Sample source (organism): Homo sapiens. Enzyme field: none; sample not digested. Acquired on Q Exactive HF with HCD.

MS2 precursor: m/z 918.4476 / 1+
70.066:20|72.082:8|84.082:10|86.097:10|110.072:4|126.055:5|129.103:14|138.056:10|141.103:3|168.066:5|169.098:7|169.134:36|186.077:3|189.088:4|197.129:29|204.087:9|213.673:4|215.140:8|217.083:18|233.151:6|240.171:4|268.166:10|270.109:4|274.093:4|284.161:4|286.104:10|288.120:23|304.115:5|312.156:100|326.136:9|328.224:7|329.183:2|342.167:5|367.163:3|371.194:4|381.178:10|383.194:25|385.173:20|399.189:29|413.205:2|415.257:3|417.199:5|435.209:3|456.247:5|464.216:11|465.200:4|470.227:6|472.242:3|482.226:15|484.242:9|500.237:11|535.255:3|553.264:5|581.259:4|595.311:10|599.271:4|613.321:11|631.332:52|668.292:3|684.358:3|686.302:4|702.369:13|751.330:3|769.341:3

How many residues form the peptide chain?
9 residues in total.

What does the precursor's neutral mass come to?
Subtract 1.00728 from the m/z and multiply the result by 1: 917.440 Da.

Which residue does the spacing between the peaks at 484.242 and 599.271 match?
gap=115.029; residue=aspartate (D); residue mass=115.027

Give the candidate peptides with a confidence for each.
SEAPVDSTL
Conf.: firm, 99%
Alternative assignments: -

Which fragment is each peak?
312.156 (int PVD); 631.332 (y6); 399.189 (int PVDS); 383.194 (int APVD); 288.120 (b3); 70.066 (imm. P); 385.173 (b4); 217.083 (b2); 702.369 (y7); 613.321 (y6-18); 500.237 (int PVDST); 286.104 (int DST-18); 268.166 (int APV); 86.097 (imm. L/I); 484.242 (b5); 215.140 (y2-18); 72.082 (imm. V); 233.151 (y2); 456.247 (a5); 417.199 (y4-18); 304.115 (int DST); 599.271 (b6); 686.302 (b7); 189.088 (a2); 581.259 (b6-18); 367.163 (b4-18); 435.209 (y4); 668.292 (b7-18); 684.358 (y7-18); 769.341 (b8-18)

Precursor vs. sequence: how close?
Error +6.7 ppm vs. calculated m/z 918.4415.

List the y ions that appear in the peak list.
y2, y4, y6 and y7.

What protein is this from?
Glutamine and serine-rich protein 1 (QSER1, Q2KHR3), residues 991 to 999.